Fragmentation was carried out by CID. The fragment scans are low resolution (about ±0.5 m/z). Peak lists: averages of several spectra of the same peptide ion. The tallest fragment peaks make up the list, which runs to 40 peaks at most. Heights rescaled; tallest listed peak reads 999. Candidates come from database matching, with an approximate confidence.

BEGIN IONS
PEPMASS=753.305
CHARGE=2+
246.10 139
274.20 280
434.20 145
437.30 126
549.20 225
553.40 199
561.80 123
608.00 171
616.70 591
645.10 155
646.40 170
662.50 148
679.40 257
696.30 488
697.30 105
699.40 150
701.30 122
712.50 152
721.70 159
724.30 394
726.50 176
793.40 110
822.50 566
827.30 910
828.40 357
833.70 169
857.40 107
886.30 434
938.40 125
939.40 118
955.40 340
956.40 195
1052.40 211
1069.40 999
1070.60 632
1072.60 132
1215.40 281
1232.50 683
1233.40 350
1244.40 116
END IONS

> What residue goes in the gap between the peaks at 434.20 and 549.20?
Spacing 115.00 -> aspartate (D), residue mass 115.03.

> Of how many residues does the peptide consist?
A total of 12 residues.

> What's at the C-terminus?
Lysine, written K.

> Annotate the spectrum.
246.10 is a(2) | 274.20 is b(2) | 434.20 is y(4) | 437.30 is b(3) | 549.20 is y(5) | 608.00 is y(10)-H2O²⁺ | 616.70 is y(10)²⁺ | 679.40 is b(5) | 696.30 is y(6) | 697.30 is y(6) 13C | 793.40 is b(6)-NH3 | 827.30 is y(7) | 828.40 is y(7) 13C | 938.40 is y(8)-NH3 | 955.40 is y(8) | 956.40 is y(8) 13C | 1052.40 is y(9)-NH3 | 1069.40 is y(9) | 1070.60 is y(9) 13C | 1215.40 is y(10)-NH3 | 1232.50 is y(10) | 1233.40 is y(10) 13C

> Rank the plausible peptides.
SWYNQMM[Oxidation]DSAEK
Posterior probability: 0.99

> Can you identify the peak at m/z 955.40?
The ion at m/z 955.40 is y(8), corresponding to the last 8 residues (QMMDSAEK), charge 1+.

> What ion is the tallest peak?
The peak at m/z 1069.40 is y(9): the last 9 residues (NQMMDSAEK), charge 1+.

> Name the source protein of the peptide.
Protease 3 (ptrA, P05458), residues 639 to 650.